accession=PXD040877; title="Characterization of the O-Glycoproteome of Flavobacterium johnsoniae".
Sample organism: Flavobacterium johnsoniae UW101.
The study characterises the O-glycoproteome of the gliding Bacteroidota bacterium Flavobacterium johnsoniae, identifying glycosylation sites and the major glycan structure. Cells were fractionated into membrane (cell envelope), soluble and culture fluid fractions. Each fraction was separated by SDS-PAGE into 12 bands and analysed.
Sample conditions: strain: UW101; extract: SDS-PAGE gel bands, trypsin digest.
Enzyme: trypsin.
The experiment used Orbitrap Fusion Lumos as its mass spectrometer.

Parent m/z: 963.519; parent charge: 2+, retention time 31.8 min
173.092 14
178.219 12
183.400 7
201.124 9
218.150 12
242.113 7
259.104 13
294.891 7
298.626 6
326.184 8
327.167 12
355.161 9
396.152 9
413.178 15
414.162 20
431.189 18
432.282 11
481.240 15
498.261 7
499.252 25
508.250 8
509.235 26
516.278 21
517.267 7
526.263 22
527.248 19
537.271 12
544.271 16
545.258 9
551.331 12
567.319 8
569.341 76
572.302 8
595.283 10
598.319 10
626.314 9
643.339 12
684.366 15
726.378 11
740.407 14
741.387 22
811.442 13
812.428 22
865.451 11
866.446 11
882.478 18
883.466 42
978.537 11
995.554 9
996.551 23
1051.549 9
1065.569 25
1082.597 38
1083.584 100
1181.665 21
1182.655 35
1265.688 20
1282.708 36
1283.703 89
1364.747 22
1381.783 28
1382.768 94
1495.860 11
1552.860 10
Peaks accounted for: 218.150 [y2 +AK] | 432.282 [y4 +TI] | 569.341 [y5 +H] | 684.366 [y6 +N(deam)] | 741.387 [y7 +G] | 812.428 [y8 +A] | 883.466 [y9 +A] | 996.551 [y10 +L] | 1083.584 [y11 +S] | 1182.655 [y12 +V] | 1283.703 [y13 +T] | 1382.768 [y14 +V] | 1495.860 [y15 +I] | 1552.860 [y16 +G] | 173.092 [b2 +TA] | 431.189 [b5 +SNG] | 544.271 [b6 +I] | 643.339 [b7 +V] | 201.124 [y2-NH3] | 551.331 [y5-H2O] | 865.451 [y9-H2O] | 866.446 [y9-NH3] | 978.537 [y10-H2O] | 1065.569 [y11-H2O] | 1265.688 [y13-H2O] | 1364.747 [y14-H2O] | 242.113 [b3-H2O] | 413.178 [b5-H2O] | 414.162 [b5-NH3] | 526.263 [b6-H2O] | 527.248 [b6-NH3] | 626.314 [b7-NH3] | 726.378 [b8-H2O] | 516.278 [a6] | 259.104 [internal-SNG]
Proposed sequence: TASNGIVTVSLAAGN(deam)HTIAK - high, 99%
Mods: deamidation on N15; Chemical formula: C82H140N24O29; Theoretical neutral mass: 1925.0218 Da; Explained intensity: 69%; From protein: Candidate pectin or pectate lyase (Fjoh_1231, A5FKK5); Position in protein: 796-815; Species: Flavobacterium johnsoniae